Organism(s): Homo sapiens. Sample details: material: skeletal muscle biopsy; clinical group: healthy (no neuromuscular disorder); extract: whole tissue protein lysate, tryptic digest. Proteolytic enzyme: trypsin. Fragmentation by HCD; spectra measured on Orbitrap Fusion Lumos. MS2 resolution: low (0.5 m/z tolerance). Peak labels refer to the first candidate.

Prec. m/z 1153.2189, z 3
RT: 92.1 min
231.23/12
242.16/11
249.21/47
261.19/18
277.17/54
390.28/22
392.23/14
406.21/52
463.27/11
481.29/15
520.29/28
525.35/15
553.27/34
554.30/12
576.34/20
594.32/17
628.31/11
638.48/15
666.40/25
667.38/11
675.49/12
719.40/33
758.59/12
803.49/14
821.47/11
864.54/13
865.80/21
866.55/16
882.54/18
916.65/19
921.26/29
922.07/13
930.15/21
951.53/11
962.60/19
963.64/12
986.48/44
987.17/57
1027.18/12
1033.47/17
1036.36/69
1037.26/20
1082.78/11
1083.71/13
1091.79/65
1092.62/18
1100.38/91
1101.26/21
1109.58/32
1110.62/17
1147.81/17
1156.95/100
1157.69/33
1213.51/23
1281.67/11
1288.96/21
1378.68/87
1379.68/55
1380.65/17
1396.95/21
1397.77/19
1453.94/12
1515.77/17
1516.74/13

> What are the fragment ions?
261.19 [y2+ +NK] | 392.23 [y3+ +M] | 463.27 [y4+ +A] | 520.29 [y5+ +G] | 719.40 [y7+ +AQ] | 962.60 [y10+ +GAD] | 1109.58 [y11+ +F] | 1281.67 [y13+ +GD] | 1378.68 [y14+ +P] | 1515.77 [y15+ +H] | 758.59 [y15++] | 865.80 [y17++ +SK] | 930.15 [y18++ +Q] | 986.48 [y19++ +L] | 1036.36 [y20++ +V] | 1100.38 [y21++ +Q] | 1156.95 [y22++ +I] | 1213.51 [y23++ +I] | 1288.96 [y24++ +C(triox)] | 277.17 [b2+ +YL] | 406.21 [b3+ +E] | 553.27 [b4+ +F] | 666.40 [b5+ +I] | 882.54 [b7+ +SE] | 1033.47 [b8+ +C(triox)] | 1027.18 [y20-H2O++] | 249.21 [a2+] | 525.35 [a4+] | 864.54 [b7-H2O+ or b14++] | 1396.95 [y26++ or b25-H2O++] | 554.30 [b4+ 13C] | 667.38 [b5+ 13C] | 963.64 [y10+ 13C] | 1110.62 [y11+ 13C] | 1379.68 [y14+ 13C] | 1516.74 [y15+ 13C]

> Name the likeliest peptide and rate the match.
YLEFISEC(triox)IIQVLQSKHPGDFGADAQGAMNK
Posterior probability: 90%
Alternative assignments: none

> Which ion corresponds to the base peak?
The ion at m/z 1156.95 is y22++, corresponding to the last 22 residues (IQVLQSKHPGDFGADAQGAMNK), charge 2+.

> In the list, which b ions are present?
b2, b3, b4, b5, b7 and b8.